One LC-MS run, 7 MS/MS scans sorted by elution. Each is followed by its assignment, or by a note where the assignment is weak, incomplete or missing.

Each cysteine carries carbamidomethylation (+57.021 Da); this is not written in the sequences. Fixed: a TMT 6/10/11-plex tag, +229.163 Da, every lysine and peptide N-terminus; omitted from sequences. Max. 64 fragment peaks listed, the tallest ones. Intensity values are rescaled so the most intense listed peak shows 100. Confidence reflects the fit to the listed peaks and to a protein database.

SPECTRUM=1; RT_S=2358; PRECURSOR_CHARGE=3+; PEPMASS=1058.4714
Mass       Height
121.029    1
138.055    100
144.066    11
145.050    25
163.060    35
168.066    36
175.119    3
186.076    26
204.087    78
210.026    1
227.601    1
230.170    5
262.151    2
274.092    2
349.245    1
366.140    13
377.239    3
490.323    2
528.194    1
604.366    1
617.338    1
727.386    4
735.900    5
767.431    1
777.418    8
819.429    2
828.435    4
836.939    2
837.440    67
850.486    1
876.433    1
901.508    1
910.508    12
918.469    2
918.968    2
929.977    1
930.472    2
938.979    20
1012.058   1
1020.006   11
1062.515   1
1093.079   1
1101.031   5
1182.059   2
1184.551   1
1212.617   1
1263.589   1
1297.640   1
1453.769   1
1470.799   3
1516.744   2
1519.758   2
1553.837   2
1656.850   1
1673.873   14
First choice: FINYNQTVSR, glycosylated (about 1703 Da of glycan, composition uncertain) (good, 90%)
Peak labels: [(138.055, "HexNAc fragment"), (144.066, "HexNAc fragment"), (168.066, "HexNAc-2H2O"), (175.119, "y1"), (186.076, "HexNAc-H2O"), (204.087, "HexNAc"), (230.170, "intact tag"), (262.151, "y2"), (349.245, "a1"), (366.140, "HexHexNAc"), (377.239, "b1"), (490.323, "b2"), (528.194, "Hex2HexNAc"), (604.366, "b3"), (735.900, "Y0²⁺"), (767.431, "b4"), (837.440, "Y1²⁺"), (938.979, "Y2²⁺"), (1020.006, "Y3²⁺"), (1101.031, "Y4²⁺"), (1182.059, "Y5²⁺"), (1470.799, "Y0"), (1673.873, "Y1")]

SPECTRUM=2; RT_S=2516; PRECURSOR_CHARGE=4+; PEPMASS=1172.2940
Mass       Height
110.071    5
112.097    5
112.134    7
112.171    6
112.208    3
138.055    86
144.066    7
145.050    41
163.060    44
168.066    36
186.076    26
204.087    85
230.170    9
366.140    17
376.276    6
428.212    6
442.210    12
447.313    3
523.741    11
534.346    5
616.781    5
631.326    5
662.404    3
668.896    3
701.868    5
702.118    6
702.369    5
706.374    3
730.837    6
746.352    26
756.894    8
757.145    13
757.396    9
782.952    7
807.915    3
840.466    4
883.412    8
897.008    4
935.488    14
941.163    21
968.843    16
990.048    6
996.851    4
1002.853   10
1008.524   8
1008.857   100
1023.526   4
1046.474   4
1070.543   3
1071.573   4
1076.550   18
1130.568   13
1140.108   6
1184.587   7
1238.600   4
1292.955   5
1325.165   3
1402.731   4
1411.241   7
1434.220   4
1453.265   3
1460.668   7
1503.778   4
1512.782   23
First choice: SGQEDHYWLDVEKNQSAK, glycosylated (about 1865 Da of glycan, composition uncertain) (good, 90%)
Peak labels: [(110.071, "immonium H"), (138.055, "HexNAc fragment"), (144.066, "HexNAc fragment"), (168.066, "HexNAc-2H2O"), (186.076, "HexNAc-H2O"), (204.087, "HexNAc"), (230.170, "intact tag"), (366.140, "HexHexNAc"), (376.276, "y1"), (442.210, "b6²⁺"), (447.313, "y2"), (523.741, "b7²⁺"), (534.346, "y3"), (616.781, "b8²⁺"), (631.326, "b4"), (662.404, "y4"), (730.837, "b10²⁺"), (746.352, "b5"), (756.894, "Y1⁴⁺"), (757.145, "Y1⁴⁺ isotope"), (757.396, "Y1⁴⁺ 2nd isotope"), (883.412, "b6"), (941.163, "Y0³⁺"), (1008.857, "Y1³⁺"), (1023.526, "b13²⁺"), (1046.474, "b7"), (1076.550, "Y2³⁺"), (1130.568, "Y3³⁺"), (1184.587, "Y4³⁺"), (1238.600, "Y5³⁺"), (1411.241, "Y0²⁺"), (1460.668, "b10"), (1512.782, "Y1²⁺")]

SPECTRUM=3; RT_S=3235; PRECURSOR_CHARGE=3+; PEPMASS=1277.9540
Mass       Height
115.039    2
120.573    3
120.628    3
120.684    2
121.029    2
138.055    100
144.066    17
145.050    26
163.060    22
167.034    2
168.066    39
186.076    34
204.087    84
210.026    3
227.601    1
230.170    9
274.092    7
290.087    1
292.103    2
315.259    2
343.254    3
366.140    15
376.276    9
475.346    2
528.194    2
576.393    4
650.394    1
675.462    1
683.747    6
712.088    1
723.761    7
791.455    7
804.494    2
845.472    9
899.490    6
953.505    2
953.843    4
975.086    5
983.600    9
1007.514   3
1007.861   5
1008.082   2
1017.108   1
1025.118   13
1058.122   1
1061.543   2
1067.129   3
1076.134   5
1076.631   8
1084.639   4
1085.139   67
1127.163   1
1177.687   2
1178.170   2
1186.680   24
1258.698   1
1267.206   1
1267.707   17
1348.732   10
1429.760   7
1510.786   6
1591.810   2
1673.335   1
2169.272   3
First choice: IFGTRPLYNVTVK, glycosylated (about 1865 Da of glycan, composition uncertain), taking the precursor as the M+1 isotope peak (good, 90%)
Peak labels: [(138.055, "HexNAc fragment"), (144.066, "HexNAc fragment"), (168.066, "HexNAc-2H2O"), (186.076, "HexNAc-H2O"), (204.087, "HexNAc"), (230.170, "intact tag"), (315.259, "a1"), (343.254, "b1"), (366.140, "HexHexNAc"), (376.276, "y1"), (475.346, "y2"), (528.194, "Hex2HexNAc"), (576.393, "y3"), (675.462, "y4"), (723.761, "Y1³⁺"), (791.455, "Y2³⁺"), (804.494, "b5"), (845.472, "Y3³⁺"), (899.490, "Y4³⁺"), (953.505, "Y5³⁺"), (953.843, "Y5³⁺ isotope"), (983.600, "Y0²⁺"), (1085.139, "Y1²⁺"), (1177.687, "b8"), (1186.680, "Y2²⁺"), (1267.707, "Y3²⁺"), (1348.732, "Y4²⁺"), (1429.760, "Y5²⁺"), (2169.272, "Y1")]

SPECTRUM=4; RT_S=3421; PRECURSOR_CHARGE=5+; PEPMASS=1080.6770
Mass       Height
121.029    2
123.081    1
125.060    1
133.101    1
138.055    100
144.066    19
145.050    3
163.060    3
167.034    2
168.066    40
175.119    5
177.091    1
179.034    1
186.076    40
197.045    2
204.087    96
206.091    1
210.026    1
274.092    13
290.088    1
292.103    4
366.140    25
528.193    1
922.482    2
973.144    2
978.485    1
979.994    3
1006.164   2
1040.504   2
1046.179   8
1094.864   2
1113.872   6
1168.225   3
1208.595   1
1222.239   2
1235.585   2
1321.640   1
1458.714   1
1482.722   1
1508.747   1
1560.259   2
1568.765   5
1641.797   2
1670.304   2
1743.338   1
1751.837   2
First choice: no peptide assigned

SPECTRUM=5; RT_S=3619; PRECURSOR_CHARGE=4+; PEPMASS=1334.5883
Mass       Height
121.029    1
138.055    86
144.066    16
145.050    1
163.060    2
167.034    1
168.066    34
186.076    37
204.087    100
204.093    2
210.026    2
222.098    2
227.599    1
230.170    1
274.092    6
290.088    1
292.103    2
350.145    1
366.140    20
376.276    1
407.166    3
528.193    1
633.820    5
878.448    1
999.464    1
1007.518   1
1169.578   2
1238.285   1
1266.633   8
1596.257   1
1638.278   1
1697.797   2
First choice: no reliable match

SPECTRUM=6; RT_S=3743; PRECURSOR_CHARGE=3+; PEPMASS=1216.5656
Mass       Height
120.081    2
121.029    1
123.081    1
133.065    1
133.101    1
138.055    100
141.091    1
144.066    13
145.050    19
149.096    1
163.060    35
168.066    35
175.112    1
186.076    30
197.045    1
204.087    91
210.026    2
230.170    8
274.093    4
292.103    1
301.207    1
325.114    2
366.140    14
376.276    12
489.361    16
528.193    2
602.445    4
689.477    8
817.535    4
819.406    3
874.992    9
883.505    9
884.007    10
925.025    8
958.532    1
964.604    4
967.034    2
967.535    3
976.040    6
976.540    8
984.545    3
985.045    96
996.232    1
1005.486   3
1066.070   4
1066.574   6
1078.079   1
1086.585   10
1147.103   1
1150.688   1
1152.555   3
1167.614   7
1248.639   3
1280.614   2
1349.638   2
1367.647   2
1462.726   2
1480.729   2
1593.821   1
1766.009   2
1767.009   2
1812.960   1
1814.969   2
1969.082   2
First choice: ANNSWFQSILK carrying about 1882 Da of N-glycan of unsettled composition (good, 90%)
Peak labels: [(120.081, "immonium F"), (138.055, "HexNAc fragment"), (144.066, "HexNAc fragment"), (168.066, "HexNAc-2H2O"), (186.076, "HexNAc-H2O"), (204.087, "HexNAc"), (230.170, "intact tag"), (274.093, "NeuAc-H2O"), (292.103, "NeuAc"), (301.207, "b1"), (366.140, "HexHexNAc"), (376.276, "y1"), (489.361, "y2"), (528.193, "Hex2HexNAc"), (602.445, "y3"), (689.477, "y4"), (817.535, "y5"), (883.505, "Y0²⁺"), (884.007, "Y0²⁺ isotope"), (964.604, "y6"), (985.045, "Y1²⁺"), (1086.585, "Y2²⁺"), (1150.688, "y7"), (1167.614, "Y3²⁺"), (1248.639, "Y4²⁺"), (1766.009, "Y0"), (1767.009, "Y0 isotope"), (1969.082, "Y1")]

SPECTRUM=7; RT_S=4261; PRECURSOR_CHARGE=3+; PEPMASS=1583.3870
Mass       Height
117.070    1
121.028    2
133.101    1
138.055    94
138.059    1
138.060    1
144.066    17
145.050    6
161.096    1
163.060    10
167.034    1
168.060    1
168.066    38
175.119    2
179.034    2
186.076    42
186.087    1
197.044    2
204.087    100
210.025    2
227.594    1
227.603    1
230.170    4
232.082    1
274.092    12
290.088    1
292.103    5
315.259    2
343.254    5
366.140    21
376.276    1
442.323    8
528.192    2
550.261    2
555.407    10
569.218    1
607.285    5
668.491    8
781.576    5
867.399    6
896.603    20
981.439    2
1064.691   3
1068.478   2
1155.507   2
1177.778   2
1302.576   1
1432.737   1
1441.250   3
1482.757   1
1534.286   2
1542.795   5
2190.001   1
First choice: LVIILDPAISNNSFSSNPYGPYDR, glycosylated (about 1865 Da of glycan, composition uncertain), taking the precursor as the M+2 isotope peak (good, 90%)
Peak labels: [(138.055, "HexNAc fragment"), (144.066, "HexNAc fragment"), (168.066, "HexNAc-2H2O"), (175.119, "y1"), (186.076, "HexNAc-H2O"), (204.087, "HexNAc"), (230.170, "intact tag"), (315.259, "a1"), (343.254, "b1"), (366.140, "HexHexNAc"), (442.323, "b2"), (528.192, "Hex2HexNAc"), (550.261, "y4"), (555.407, "b3"), (607.285, "y5"), (668.491, "b4"), (781.576, "b5"), (867.399, "y7"), (896.603, "b6"), (981.439, "y8"), (1064.691, "b8"), (1068.478, "y9"), (1155.507, "y10"), (1177.778, "b9"), (1302.576, "y11"), (1441.250, "Y0²⁺"), (1542.795, "Y1²⁺")]

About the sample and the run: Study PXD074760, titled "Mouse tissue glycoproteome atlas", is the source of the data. Species: Mus musculus. Experimental condition: strain: C57BL/6N; material: small intestine; extract: glycopeptide enriched (ZIC-HILIC); sex: 5 male and 5 female mice plus pooled reference in one TMT set. Enzyme: trypsin. The mass spectrometer used was Orbitrap Exploris 240, with HCD as the fragmentation method.